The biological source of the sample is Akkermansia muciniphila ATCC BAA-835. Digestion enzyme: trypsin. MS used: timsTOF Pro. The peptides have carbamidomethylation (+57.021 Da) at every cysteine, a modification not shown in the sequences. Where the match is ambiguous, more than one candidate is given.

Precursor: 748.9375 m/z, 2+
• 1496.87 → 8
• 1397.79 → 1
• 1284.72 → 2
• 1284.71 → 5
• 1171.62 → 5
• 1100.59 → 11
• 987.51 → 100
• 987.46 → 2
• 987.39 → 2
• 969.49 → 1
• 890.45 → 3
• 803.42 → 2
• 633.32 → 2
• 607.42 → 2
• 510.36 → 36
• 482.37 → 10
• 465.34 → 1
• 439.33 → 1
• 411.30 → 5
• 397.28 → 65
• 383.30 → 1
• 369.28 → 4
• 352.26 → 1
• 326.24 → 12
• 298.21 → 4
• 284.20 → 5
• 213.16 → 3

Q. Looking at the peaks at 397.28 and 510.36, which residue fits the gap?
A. Subtraction gives 113.08, which matches the residue mass of leucine or isoleucine (L/I) (113.08).

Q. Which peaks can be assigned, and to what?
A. 213.16 b_2, 298.21 internal LIA, 326.24 b_3, 369.28 a_4, 397.28 b_4, 411.30 internal LIAI, 482.37 a_5, 510.36 b_5, 607.42 b_6, 633.32 y_5, 803.42 y_7, 890.45 y_8, 969.49 y_9-H2O, 987.51 y_9, 1100.59 y_10, 1171.62 y_11, 1284.72 y_12, 1397.79 y_13, 1496.87 prec

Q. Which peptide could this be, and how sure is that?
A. VLIAIPSGITEVER [99%]

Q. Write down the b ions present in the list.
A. b2, b3, b4, b5 and b6.